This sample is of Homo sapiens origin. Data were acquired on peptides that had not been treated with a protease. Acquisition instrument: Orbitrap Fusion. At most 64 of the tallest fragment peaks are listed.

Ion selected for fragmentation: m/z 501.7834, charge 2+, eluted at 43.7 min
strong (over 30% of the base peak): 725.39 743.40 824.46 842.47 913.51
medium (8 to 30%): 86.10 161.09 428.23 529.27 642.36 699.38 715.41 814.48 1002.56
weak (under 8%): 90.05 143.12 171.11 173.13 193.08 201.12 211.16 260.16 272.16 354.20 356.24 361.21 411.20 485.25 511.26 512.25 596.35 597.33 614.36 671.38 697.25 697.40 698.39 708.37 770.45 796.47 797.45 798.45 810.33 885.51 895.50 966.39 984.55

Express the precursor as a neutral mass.
In daltons, 1001.552, from (m/z − 1.00728) × 2.

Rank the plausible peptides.
#1 RVGDTITVAA [99%]

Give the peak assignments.
90.05 → y1
161.09 → y2
260.16 → y3
361.21 → y4
428.23 → b4
529.27 → b5
642.36 → b6
743.40 → b7
842.47 → b8
913.51 → b9
411.20 → b4-NH3
511.26 → b5-H2O
512.25 → b5-NH3
725.39 → b7-H2O
824.46 → b8-H2O
895.50 → b9-H2O
614.36 → a6
715.41 → a7
814.48 → a8
885.51 → a9
1002.56 → prec
143.12 → internal-VA-CO
171.11 → internal-VA
173.13 → internal-TV-CO
201.12 → internal-TV
272.16 → internal-TVA
86.10 → Imm-L/I